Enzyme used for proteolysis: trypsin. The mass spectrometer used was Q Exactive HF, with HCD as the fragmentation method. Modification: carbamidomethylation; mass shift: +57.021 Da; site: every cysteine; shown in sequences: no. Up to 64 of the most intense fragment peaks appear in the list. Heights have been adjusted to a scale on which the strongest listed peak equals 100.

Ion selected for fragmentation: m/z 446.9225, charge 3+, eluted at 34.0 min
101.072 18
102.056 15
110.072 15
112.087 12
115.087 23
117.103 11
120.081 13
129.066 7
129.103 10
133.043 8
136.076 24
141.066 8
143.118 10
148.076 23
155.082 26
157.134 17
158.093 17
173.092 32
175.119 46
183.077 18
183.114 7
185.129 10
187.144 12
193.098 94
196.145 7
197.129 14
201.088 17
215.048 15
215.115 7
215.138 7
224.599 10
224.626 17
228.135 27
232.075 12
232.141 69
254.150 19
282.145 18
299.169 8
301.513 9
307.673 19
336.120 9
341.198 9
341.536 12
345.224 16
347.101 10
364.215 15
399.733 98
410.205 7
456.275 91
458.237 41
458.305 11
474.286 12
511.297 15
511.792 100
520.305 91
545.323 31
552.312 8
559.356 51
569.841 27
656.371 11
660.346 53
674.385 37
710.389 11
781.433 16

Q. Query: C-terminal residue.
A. Arginine, R.

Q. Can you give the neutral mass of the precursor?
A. Result 1337.746 Da; calc: (m/z − 1.00728) × 3.

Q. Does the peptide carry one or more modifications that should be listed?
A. Modifications to report: none.

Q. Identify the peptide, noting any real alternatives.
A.
1. EAVQLALRPEGR, probability 99%

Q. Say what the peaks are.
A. 175.119 (y1), 232.141 (y2), 458.237 (y4), 307.673 (y5++), 364.215 (y6++), 399.733 (y7++), 456.275 (y8++), 520.305 (y9++), 569.841 (y10++), 201.088 (b2), 158.093 (y1-NH3), 215.115 (y2-NH3), 710.389 (y6-NH3), 781.433 (y7-NH3), 511.297 (y9-H2O++), 511.792 (y9-NH3++), 183.077 (b2-H2O), 282.145 (b3-H2O), 410.205 (b4-H2O), 102.056 (a1), 173.092 (a2), 157.134 (int LA-CO), 185.129 (int LA), 228.135 (int VQ), 101.072 (immonium Q), 112.087 (immonium R-NH3)
Likely interfering peptide: ACDALWR (2+), giving 232.075 (b2), 347.101 (b3), 474.286 (y3), 545.323 (y4), 660.346 (y5)